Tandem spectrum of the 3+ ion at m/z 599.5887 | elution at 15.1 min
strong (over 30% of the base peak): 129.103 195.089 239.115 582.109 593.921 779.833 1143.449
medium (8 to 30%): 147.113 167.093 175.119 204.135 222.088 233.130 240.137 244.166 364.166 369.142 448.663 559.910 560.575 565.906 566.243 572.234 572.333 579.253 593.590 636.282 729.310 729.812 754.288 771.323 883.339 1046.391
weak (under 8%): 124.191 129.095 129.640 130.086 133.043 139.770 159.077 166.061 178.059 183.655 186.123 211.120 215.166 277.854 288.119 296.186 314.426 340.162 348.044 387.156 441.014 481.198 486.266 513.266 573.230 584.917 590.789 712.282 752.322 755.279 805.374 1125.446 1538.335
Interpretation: THTGEKPYEC(cam)TEC(cam)GK
Estimated probability: 99%
Modifications: carbamidomethylation on C10 and carbamidomethylation on C13
Calculated mass: 1795.7505 Da
Precursor mass error: -3.5 ppm
Share of listed intensity explained: 58%
Bonds covered: 11 of 14
Observed mass: 1795.744 Da
Order not shown by the fragments: G4-E5, C10-E12
Peak identities:
y1-H2O: 129.103
y1-NH3: 130.086
imm. C(cam): 133.043
y1: 147.113
TG internal: 159.077
y2-H2O: 186.123
y2: 204.135
a2: 211.120
b2: 239.115
TGE internal: 288.119
b3: 340.162
y3: 364.166
y14^3: 565.906
y9^2: 572.234
p-H2O^3: 593.590
p-NH3^3: 593.921
y10^2: 636.282
y12^2: 729.310
y12^2 13C: 729.812
y6: 754.288
y13-NH3^2: 771.323
y13^2: 779.833
y7: 883.339
y8: 1046.391
y9-H2O: 1125.446
y9: 1143.449

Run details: Organism: Mus musculus. The sample: strain: B16F10; material: cells; genotype: stable expression of TurboID-MFN2; extract: streptavidin pull-down of biotinylated proteins. The peptides result from digestion with trypsin. Acquisition details: instrument Q Exactive, fragmentation HCD.